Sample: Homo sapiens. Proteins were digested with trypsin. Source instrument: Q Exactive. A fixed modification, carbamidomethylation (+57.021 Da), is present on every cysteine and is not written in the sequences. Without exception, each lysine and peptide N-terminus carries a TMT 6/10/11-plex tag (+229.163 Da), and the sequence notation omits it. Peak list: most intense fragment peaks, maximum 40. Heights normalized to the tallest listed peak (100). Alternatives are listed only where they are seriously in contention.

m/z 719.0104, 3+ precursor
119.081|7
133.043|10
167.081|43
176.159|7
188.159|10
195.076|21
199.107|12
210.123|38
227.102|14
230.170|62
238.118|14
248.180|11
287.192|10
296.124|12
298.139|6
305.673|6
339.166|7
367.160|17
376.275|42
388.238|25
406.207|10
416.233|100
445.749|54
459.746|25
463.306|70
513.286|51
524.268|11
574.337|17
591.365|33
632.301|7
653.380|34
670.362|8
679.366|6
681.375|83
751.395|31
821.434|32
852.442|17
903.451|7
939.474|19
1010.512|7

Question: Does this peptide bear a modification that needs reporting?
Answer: Yes, report phosphorylation on S7.

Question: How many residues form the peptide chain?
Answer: 16 amino acid residues.

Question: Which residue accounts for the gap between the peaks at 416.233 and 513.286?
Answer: Measured gap 97.053 versus residue mass 97.053: a match to proline (P).

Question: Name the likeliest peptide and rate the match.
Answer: {"GEPPAAS(ph)PEASTCQSK": "99%"}

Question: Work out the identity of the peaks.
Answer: 133.043 (imm. C(cam)), 199.107 (int(EP-CO)), 227.102 (int(EP)), 230.170 (whole tag), 287.192 (b1+), 298.139 (int(PEA)), 376.275 (y1+), 388.238 (a2+), 416.233 (b2+), 463.306 (y2+), 513.286 (b3+), 574.337 (y3-NH3+), 591.365 (y3+), 653.380 (a5+), 681.375 (b5+), 751.395 (y4+), 821.434 (b7-H3PO4+), 852.442 (y5+), 939.474 (y6+), 1010.512 (y7+)

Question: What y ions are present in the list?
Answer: y1, y2, y3, y4, y5, y6 and y7.